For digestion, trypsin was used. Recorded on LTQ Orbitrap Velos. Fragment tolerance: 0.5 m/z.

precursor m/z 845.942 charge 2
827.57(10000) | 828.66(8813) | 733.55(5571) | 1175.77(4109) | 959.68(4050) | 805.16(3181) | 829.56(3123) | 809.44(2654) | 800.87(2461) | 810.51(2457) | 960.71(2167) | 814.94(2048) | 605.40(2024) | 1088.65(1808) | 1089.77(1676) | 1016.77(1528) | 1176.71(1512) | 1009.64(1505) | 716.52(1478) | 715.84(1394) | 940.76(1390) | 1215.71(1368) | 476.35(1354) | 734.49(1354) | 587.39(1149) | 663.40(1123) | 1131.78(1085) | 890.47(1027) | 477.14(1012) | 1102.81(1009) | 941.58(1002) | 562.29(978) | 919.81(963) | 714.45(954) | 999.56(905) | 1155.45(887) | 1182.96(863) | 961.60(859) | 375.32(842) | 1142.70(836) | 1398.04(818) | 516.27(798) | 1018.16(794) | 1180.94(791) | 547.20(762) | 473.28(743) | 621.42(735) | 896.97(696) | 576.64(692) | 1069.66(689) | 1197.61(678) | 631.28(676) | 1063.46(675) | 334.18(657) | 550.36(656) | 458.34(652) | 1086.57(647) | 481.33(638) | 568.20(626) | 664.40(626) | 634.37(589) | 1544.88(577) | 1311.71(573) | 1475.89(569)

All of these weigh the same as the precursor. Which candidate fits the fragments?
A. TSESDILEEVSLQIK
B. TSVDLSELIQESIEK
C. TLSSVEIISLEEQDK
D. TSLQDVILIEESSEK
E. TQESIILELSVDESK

Answer: B

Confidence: secure
Fragment matches:
476.35: y4
605.40: y5
733.55: y6
959.68: y8
1088.65: y9
1175.77: y10
516.27: b5
1086.57: b10
1215.71: b11
1544.88: b14
458.34: y4-H2O
587.39: y5-H2O
716.52: y6-NH3
714.45: b7-H2O
827.57: b8-H2O
1069.66: b10-NH3
1197.61: b11-H2O
375.32: a4
734.49: y6 isotope
960.71: y8 isotope
1176.71: y10 isotope